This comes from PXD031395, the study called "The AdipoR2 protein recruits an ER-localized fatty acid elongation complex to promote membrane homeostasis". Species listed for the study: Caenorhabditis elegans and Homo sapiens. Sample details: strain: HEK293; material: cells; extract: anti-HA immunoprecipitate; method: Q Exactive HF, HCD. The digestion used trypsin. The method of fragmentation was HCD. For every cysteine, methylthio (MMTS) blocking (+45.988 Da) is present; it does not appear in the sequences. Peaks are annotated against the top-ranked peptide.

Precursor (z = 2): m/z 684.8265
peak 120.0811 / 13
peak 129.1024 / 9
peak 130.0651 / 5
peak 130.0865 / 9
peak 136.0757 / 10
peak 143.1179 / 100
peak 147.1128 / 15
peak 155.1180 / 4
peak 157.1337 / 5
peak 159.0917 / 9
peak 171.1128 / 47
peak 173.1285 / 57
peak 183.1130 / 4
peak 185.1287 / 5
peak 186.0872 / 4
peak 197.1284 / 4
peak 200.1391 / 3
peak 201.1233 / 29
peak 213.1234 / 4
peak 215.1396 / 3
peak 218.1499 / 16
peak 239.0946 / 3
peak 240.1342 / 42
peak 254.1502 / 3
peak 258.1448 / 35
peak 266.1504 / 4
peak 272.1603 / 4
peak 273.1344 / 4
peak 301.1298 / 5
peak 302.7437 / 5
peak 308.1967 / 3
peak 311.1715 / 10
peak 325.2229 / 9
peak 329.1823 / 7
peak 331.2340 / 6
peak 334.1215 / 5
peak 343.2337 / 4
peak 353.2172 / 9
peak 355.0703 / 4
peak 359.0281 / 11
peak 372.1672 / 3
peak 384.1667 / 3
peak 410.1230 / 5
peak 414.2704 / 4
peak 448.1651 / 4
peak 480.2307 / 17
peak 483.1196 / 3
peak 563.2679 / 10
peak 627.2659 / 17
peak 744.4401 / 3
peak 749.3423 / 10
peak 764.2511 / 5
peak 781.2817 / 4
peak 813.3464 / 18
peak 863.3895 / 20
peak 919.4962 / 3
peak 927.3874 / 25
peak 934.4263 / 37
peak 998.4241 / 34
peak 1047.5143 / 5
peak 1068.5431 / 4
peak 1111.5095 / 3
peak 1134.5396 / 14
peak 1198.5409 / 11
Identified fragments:
147.1128 y1 +K
218.1499 y2 +A
331.2340 y3 +L
480.2307 y4 +C
627.2659 y5 +M(+15.99)
813.3464 y6 +W
927.3874 y7 +N
998.4241 y8 +A
1111.5095 y9 +L
1198.5409 y10 +S
171.1128 b2 +GI
258.1448 b3 +S
129.1024 y1-18
130.0865 y1-17
200.1391 y2-18
201.1233 y2-17
563.2679 y5-64
749.3423 y6-64
863.3895 y7-64
934.4263 y8-64
1047.5143 y9-64
1134.5396 y10-64
240.1342 b3-18
353.2172 b4-18
143.1179 a2
157.1337 int. LA-28
185.1287 int. LA
186.0872 int. AN
254.1502 int. SLA-18
272.1603 int. SLA
273.1344 int. NW-28
301.1298 int. NW
334.1215 int. WM(+15.99)
372.1672 int. ANW
410.1230 int. M(+15.99)CL
448.1651 int. NWM(+15.99)
483.1196 int. WM(+15.99)C
159.0917 W immonium
Assignment: GISLANWM(+15.99)CLAK
Certainty: 0.99
Modified residues: oxidation on M8; Theoretical neutral mass: 1367.6400 Da; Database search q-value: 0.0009; Protein's organism: Homo sapiens; Observed mass: 1367.638 Da